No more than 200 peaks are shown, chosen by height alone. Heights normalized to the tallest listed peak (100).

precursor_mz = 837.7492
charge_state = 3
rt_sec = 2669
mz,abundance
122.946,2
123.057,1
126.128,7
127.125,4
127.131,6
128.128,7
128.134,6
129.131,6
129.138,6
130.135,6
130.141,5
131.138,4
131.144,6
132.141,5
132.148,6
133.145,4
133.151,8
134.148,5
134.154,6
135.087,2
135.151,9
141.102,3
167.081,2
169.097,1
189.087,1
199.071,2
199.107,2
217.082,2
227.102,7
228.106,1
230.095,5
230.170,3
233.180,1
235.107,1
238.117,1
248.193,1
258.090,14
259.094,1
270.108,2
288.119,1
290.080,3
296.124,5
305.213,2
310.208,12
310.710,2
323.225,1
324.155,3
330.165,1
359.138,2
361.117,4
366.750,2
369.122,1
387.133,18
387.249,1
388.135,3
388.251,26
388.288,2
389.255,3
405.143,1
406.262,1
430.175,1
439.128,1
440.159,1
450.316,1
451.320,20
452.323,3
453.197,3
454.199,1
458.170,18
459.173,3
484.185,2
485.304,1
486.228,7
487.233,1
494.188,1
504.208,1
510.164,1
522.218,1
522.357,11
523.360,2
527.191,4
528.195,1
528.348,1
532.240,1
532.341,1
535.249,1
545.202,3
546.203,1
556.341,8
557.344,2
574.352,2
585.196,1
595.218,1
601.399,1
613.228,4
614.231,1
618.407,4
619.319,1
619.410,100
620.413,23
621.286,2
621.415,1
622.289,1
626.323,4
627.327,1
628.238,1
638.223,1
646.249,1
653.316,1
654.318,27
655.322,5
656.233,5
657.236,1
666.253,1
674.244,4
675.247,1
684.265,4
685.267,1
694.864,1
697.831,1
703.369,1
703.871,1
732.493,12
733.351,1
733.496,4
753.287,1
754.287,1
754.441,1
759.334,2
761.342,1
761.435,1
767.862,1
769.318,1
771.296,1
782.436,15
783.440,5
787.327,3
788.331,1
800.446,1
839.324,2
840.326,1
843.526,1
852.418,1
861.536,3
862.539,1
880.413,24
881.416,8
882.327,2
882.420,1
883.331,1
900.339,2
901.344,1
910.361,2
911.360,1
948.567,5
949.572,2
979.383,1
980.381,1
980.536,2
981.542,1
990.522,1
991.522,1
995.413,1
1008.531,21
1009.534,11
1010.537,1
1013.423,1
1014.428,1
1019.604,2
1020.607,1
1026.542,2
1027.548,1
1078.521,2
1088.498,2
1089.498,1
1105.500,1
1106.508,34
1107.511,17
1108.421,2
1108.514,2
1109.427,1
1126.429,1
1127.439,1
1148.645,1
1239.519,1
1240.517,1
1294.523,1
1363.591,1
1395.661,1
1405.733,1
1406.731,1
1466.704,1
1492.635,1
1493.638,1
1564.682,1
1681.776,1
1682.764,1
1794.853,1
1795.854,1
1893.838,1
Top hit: (tmtpro)-T(ph)PAPEPEPC(cam)EASELPAK(tmtpro) (confidence 99%)
Formula: C94[13C]14H174N21[15N]4O38PS
Calculated mass: 2510.2261 Da
Mass error: -0.1 ppm
Cleavages seen: 12 of 16
Source protein: Cip1-interacting zinc finger protein (CIZ1, Q9ULV3)
Protein's organism: Homo sapiens
Observed mass: 2510.226 Da
Order not fixed by the main ion series: P2-A3, P4-E5, P6-E7, P8-C9
Peak assignments: reporter at 126.128 | reporter at 127.125 | reporter at 127.131 | reporter at 128.128 | reporter at 128.134 | reporter at 129.131 | reporter at 129.138 | reporter at 130.135 | reporter at 130.141 | reporter at 131.138 | reporter at 131.144 | reporter at 132.141 | reporter at 132.148 | reporter at 133.145 | reporter at 133.151 | reporter at 134.148 | reporter at 134.154 | reporter at 135.151 | internal PA-28 at 141.102 | internal PA at 169.097 | internal SE-28 at 189.087 | internal SE-18 at 199.071 | internal PE-28 at 199.107 | internal SE at 217.082 | internal PE at 227.102 | internal PE isotope at 228.106 | internal PC(cam)-28 at 230.095 | internal PC(cam) at 258.090 | internal PC(cam) isotope at 259.094 | internal EAS-18 at 270.108 | internal EAS at 288.119 | internal C(cam)E at 290.080 | whole tag at 305.213 | y3^2+ at 310.208 | y3^2+ isotope at 310.710 | internal PEP at 324.155 | internal SEL at 330.165 | internal C(cam)EA at 361.117 | y4^2+ at 366.750 | internal EPC(cam)-18 at 369.122 | internal EPC(cam) at 387.133 | internal EPC(cam) isotope at 388.135 | y1 at 451.320 | y1 isotope at 452.323 | internal PEPE at 453.197 | internal PEPE isotope at 454.199 | internal PC(cam)EA at 458.170 | internal PC(cam)EA isotope at 459.173 | internal PEPC(cam) at 484.185 | b2-98 at 485.304 | b1 at 486.228 | b1 isotope at 487.233 | y2 at 522.357 | y2 isotope at 523.360 | internal PC(cam)EAS at 545.202 | internal PC(cam)EAS isotope at 546.203 | b3-98 at 556.341 | b3-98 isotope at 557.344 | y3-18 at 601.399 | internal PEPC(cam)E at 613.228 | internal PEPC(cam)E isotope at 614.231 | y3 at 619.410 | y3 isotope at 620.413 | internal PAPEPE at 621.286 | y3 2nd isotope at 621.415 | internal PAPEPE isotope at 622.289 | a3 at 626.323 | a3 isotope at 627.327 | b3 at 654.318 | b3 isotope at 655.322 | internal PC(cam)EASE at 674.244 | internal PC(cam)EASE isotope at 675.247 | internal PEPC(cam)EA at 684.265 | internal PEPC(cam)EA isotope at 685.267 | y10^2+ at 703.369 | y10^2+ isotope at 703.871 | y4 at 732.493 | y4 isotope at 733.496 | b5-98 at 782.436 | b5-98 isotope at 783.440 | y5-18 at 843.526 | a5 at 852.418 | y5 at 861.536 | y5 isotope at 862.539 | b5 at 880.413 | b5 isotope at 881.416 | b5 2nd isotope at 882.420 | y6 at 948.567 | y6 isotope at 949.572 | b7-98 at 1008.531 | b7-98 isotope at 1009.534 | b7-98 2nd isotope at 1010.537 | y7 at 1019.604 | y7 isotope at 1020.607 | b7-18 at 1088.498 | b7-18 isotope at 1089.498 | b7 at 1106.508 | b7 isotope at 1107.511 | b7 2nd isotope at 1108.514 | y8 at 1148.645 | b9 at 1363.591 | y10 at 1405.733 | y10 isotope at 1406.731 | b10 at 1492.635 | b10 isotope at 1493.638 | b13-98 at 1681.776 | b14-98 at 1794.853 | b14-98 isotope at 1795.854

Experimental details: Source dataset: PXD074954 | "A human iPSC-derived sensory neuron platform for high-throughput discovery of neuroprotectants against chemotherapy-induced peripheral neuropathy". Organism(s): Homo sapiens. Conditions of this sample: run type: fraction series; extract: Fe-NTA phosphopeptide enrichment; fraction: 7. Peptides were produced with trypsin as the protease. Tandem mass spectra were obtained on Orbitrap Ascend by means of HCD fragmentation.